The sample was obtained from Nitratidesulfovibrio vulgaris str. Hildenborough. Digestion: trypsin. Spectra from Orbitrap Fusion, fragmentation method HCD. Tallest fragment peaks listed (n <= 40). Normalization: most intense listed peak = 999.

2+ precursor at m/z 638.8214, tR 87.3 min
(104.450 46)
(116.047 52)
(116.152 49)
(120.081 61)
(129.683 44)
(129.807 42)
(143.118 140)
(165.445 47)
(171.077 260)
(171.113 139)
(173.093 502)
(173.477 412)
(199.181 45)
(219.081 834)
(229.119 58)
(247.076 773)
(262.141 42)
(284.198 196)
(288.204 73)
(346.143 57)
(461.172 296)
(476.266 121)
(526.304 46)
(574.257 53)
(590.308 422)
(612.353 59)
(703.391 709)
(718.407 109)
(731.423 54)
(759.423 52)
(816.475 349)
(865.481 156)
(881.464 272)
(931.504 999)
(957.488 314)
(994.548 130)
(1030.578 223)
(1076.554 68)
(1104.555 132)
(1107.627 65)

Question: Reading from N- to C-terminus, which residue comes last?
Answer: That is glycine (G).

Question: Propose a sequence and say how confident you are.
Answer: DMVDIINRFPG, secure

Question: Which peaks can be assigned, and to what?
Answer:
120.081: F immonium
173.093: y2
219.081: a2
229.119: int(DI)
247.076: b2
346.143: b3
461.172: b4
476.266: y4
574.257: b5
590.308: y5
703.391: y6
816.475: y7
931.504: y8
957.488: b8
1030.578: y9
1076.554: a9
1104.555: b9
Probably mixed in: AVLLYLETIDK, 2+, precursor 639.37. Ions: b2 171.113, y2 262.141, b3 284.198, y7 881.464, y8 994.548, y9 1107.627